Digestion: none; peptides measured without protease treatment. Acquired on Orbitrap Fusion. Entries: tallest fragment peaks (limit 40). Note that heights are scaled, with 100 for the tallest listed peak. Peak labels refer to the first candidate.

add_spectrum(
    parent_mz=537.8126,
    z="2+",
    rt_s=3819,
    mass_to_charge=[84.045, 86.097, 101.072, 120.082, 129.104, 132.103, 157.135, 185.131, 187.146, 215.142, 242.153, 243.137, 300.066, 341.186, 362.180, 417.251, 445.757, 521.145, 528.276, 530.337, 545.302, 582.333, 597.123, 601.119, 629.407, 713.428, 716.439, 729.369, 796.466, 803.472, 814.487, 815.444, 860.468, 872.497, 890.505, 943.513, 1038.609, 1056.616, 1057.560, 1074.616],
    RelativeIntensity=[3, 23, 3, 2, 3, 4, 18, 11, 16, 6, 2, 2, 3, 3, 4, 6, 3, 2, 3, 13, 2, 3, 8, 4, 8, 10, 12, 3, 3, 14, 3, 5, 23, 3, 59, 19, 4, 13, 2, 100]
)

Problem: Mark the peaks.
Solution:
m/z 132.103: y1 +L
m/z 417.251: y3 +RE
m/z 530.337: y4 +I
m/z 629.407: y5 +V
m/z 716.439: y6 +S
m/z 803.472: y7 +S
m/z 890.505: y8 +S
m/z 445.757: y8(2+)
m/z 185.131: b2 +AL
m/z 545.302: b6
m/z 814.487: b8 +IR
m/z 243.137: y2-18
m/z 872.497: y8-18
m/z 341.186: b4-18
m/z 157.135: a2
m/z 84.045: imm(E-18)
m/z 86.097: imm(L/I)

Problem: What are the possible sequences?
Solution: {"ALSSSVIREL": "99%"}

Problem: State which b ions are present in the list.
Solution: b2, b6 and b8.

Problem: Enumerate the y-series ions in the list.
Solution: y1, y3, y4, y5, y6, y7 and y8.